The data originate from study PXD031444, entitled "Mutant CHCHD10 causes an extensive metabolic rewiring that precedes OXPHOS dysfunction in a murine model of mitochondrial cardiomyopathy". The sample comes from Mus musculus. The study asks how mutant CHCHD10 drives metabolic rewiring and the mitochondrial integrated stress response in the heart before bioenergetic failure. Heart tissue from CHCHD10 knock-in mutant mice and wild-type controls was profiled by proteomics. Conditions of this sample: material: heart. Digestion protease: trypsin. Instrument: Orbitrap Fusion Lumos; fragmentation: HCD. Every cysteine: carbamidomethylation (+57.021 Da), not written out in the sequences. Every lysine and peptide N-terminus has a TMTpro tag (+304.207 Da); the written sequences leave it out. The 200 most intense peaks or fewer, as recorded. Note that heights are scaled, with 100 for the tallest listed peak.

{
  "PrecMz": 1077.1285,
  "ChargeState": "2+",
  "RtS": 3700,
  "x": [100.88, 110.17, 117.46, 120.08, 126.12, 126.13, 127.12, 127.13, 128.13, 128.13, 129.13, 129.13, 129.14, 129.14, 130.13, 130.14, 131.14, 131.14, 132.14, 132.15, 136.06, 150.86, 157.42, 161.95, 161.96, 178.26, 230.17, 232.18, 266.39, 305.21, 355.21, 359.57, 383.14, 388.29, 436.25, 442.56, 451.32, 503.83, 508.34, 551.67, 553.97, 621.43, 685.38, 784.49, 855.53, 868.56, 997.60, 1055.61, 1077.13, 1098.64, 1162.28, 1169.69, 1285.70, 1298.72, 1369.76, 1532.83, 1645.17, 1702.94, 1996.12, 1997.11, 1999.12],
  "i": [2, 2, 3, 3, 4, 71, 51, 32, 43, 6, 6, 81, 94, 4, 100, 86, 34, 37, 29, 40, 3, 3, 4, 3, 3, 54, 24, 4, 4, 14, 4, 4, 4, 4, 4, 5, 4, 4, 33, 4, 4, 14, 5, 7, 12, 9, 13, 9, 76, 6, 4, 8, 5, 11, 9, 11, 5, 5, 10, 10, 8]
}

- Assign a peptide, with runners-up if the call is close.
  MKETAEAYLGK
Conf.: high

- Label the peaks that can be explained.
  126.12 -> reporter, 126.13 -> reporter, 127.12 -> reporter, 127.13 -> reporter, 128.13 -> reporter, 128.13 -> reporter, 129.13 -> reporter, 129.13 -> reporter, 129.14 -> reporter, 129.14 -> reporter, 130.13 -> reporter, 130.14 -> reporter, 131.14 -> reporter, 131.14 -> reporter, 132.14 -> reporter, 132.15 -> reporter, 305.21 -> whole tag, 436.25 -> b(1), 451.32 -> y(1), 508.34 -> y(2), 621.43 -> y(3), 685.38 -> b(7)++, 784.49 -> y(4), 855.53 -> y(5), 868.56 -> b(2), 997.60 -> b(3), 1055.61 -> y(7), 1077.13 -> precursor++, 1098.64 -> b(4), 1169.69 -> b(5), 1285.70 -> y(9), 1298.72 -> b(6), 1369.76 -> b(7), 1532.83 -> b(8), 1702.94 -> b(10)

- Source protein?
  Endoplasmic reticulum chaperone BiP (Hspa5, P20029), residues 154 to 164.

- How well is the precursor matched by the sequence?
  That is an error of +1.9 ppm, since the calculated m/z is 1077.1265.